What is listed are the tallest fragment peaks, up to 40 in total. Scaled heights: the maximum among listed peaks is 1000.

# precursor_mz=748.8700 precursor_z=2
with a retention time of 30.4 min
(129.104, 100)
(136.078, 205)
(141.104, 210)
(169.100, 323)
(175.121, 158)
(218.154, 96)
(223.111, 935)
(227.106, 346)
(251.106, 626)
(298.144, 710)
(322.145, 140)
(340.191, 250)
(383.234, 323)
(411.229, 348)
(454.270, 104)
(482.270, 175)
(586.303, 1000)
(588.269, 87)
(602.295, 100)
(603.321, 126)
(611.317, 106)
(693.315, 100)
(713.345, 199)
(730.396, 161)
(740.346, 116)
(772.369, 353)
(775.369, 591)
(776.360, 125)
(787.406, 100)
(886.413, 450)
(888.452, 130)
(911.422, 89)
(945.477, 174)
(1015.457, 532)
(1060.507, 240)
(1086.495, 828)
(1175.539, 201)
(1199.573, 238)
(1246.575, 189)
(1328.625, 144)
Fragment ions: 175.121 y(1)+ +R, 586.303 y(5)+, 772.369 y(7)+ +GE, 886.413 y(8)+ +N, 1015.457 y(9)+ +E, 1086.495 y(10)+ +A, 1199.573 y(11)+ +I, 1328.625 y(12)+ +E, 713.345 y(13)++ +P, 169.100 b(2)+ +AP, 298.144 b(3)+ +E, 411.229 b(4)+ +I, 482.270 b(5)+ +A, 611.317 b(6)+ +E, 911.422 b(9)+ +NGE, 1175.539 b(12)-H2O+, 141.104 a(2)+, 383.234 a(4)+, 454.270 a(5)+, 740.346 precursor-NH3++, 227.106 internal PE, 340.191 internal PEI
Candidates:
* APEIAENGEPGQER (90%)
Molecular formula: C61H97N19O25
Calculated mass: 1495.6903 Da
Precursor error: +23.5 ppm
Share of listed intensity explained: 63%
Measured neutral mass: 1495.725 Da
Residues whose order the peaks leave open: G8-E9, P10-E13

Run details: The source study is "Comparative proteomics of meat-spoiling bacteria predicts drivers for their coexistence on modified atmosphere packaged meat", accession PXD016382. Conditions of this sample: material: bacterial cells; medium: meat simulation medium; time: exponential growth phase. Proteolytic enzyme: trypsin. Instrument used: Q Exactive HF-X. Fragmentation used: HCD.